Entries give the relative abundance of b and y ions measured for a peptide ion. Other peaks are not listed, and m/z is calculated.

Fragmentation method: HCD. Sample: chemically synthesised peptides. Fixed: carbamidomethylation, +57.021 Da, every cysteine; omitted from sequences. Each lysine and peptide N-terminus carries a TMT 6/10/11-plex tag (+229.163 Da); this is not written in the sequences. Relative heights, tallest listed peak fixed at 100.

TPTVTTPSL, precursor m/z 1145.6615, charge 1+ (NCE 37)
219.134=4% y2+
316.187=21% y3+
331.218=100% b1+
417.234=4% y4+
428.271=2% b2+
529.318=47% b3+
628.387=36% b4+
729.434=34% b5+
830.482=10% b6+

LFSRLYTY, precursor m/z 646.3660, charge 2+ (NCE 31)
182.081=44% y1+
283.129=79% y2+
343.254=21% b1+
367.232=34% b4++
423.774=42% b5++
446.192=5% y3+
490.323=12% b2+
505.305=100% b6++
555.829=89% b7++
577.355=4% b3+
733.456=11% b4+
846.540=37% b5+
949.478=20% y7+
1009.603=36% b6+
1110.651=9% b7+

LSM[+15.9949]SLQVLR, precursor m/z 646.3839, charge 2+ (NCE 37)
175.119=100% y1+
288.203=10% y2+
343.254=60% b1+
430.286=20% b2+
628.414=30% y5+
664.354=20% b4+
715.446=30% y6+
777.438=20% b5+
905.496=20% b6+
1117.649=10% b8+

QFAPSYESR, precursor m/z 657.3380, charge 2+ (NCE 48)
175.119=55% y1+
262.151=70% y2+
358.229=100% b1+
391.194=10% y3+
505.297=63% b2+
554.257=5% y4+
576.334=49% b3+
641.289=3% y5+
673.387=4% b4+
738.342=10% y6+
760.419=11% b5+
809.379=4% y7+
956.447=4% y8+

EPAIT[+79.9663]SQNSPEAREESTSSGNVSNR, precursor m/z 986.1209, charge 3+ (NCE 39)
175.119=30% y1+
289.162=3% y2+
359.213=100% b1+
376.194=8% y3+
456.266=7% b2+
475.262=6% y4+
527.303=22% b3+
589.305=3% y5+
640.387=11% b4+
646.327=5% y6+
733.359=7% y7+
747.351=27% y14++
820.391=8% y8+
860.398=9% y16++
903.914=10% y17++
921.438=6% y9+
960.936=7% y18++
1008.470=17% y10+
1068.986=14% b17++
1137.513=10% y11+
1266.556=7% y12+
1334.619=4% b10+

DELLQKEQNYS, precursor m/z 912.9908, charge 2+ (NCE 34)
269.113=5% y2+
345.197=99% b1+
383.156=1% y3+
474.240=100% b2+
511.215=1% y4+
587.324=74% b3+
593.366=43% b6++
657.887=56% b7++
700.408=50% b4+
721.916=46% b8++
778.938=79% b9++
828.466=31% b5+
860.470=29% b10++
997.515=17% y6+
1125.574=11% y7+
1185.724=2% b6+
1238.658=9% y8+
1314.767=3% b7+
1351.742=5% y9+
1480.785=4% y10+

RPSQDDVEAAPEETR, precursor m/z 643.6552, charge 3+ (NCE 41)
175.119=13% y1+
276.167=27% y2+
285.682=2% b3++
316.156=10% y5++
349.711=2% b4++
351.674=1% y6++
386.271=4% b1+
387.193=1% y7++
405.209=8% y3+
407.224=30% b5++
464.738=100% b6++
514.272=10% b7++
534.252=6% y4+
570.356=1% b3+
578.793=42% b8++
614.312=29% b9++
631.305=31% y5+
649.831=15% b10++
702.342=13% y6+
762.878=2% b12++
772.347=1% y14++
773.379=22% y7+
813.442=3% b5+
827.400=1% b13++
902.421=14% y8+
928.469=11% b6+
1001.490=11% y9+
1027.537=2% b7+
1116.517=6% y10+
1156.580=5% b8+
1227.617=3% b9+
1298.654=3% b10+

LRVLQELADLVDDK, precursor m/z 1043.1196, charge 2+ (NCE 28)
343.254=13% b1+
376.276=100% y1+
491.303=58% y2+
499.355=4% b2+
598.424=2% b3+
606.330=11% y3+
634.382=3% b9++
690.924=2% b10++
705.398=4% y4+
711.508=1% b4+
740.458=1% b11++
797.972=6% b12++
818.482=31% y5+
839.566=1% b5+
855.485=8% b13++
871.996=1% y13++
933.509=4% y6+
968.609=5% b6+
1004.546=3% y7+
1081.693=2% b7+
1117.630=4% y8+
1152.730=2% b8+
1267.757=18% b9+
1380.841=1% b10+
1479.910=2% b11+
1594.937=6% b12+
1709.964=4% b13+